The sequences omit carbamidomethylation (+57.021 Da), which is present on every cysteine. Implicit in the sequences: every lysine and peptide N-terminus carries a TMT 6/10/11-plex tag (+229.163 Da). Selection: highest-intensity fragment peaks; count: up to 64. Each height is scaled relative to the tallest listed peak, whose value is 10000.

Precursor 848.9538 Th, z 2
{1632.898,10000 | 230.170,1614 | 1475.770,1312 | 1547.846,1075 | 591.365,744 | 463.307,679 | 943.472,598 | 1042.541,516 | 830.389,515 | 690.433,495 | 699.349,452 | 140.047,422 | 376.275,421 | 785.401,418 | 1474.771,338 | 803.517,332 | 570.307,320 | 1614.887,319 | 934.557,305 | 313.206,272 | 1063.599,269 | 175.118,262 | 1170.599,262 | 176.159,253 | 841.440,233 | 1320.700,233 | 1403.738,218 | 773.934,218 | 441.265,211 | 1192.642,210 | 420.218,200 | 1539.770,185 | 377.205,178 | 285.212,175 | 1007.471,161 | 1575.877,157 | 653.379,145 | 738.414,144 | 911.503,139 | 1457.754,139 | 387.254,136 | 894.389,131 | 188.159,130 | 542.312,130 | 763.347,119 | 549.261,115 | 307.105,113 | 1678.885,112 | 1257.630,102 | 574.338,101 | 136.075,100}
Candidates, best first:
#1 M(ox)QEEMLVQSK (confidence 99%)
Modifications: oxidation on M1
Molecular formula: C66[13C]8H127N15[15N]2O23S2
Matched intensity: 34%
Cleavages seen: 9 of 9
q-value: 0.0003
From protein: FERM domain-containing protein (NEMVEDRAFT_v1g247943, A7SXF9)
Position in protein: 474-483
Taxon: Nematostella vectensis
Assigned peaks: 230.170 cleaved tag, 591.365 y3, 463.307 y2, 943.472 b6-CH4SO, 1042.541 b7-CH4SO, 830.389 b5-CH4SO, 690.433 y4, 699.349 b4-CH4SO, 376.275 y1, 803.517 y5, 570.307 b3-CH4SO, 934.557 y6, 1063.599 y7, 1170.599 b8-CH4SO, 1320.700 y9, 441.265 b2-CH4SO, 1192.642 y8, 377.205 b1, 1007.471 b6, 894.389 b5, 763.347 b4, 1257.630 b9-CH4SO, 574.338 y3-NH3

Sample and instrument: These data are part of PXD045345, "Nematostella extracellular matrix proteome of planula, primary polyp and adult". Organism(s): Nematostella vectensis. Protease for the digest: trypsin. For these measurements the instrument was Q Exactive.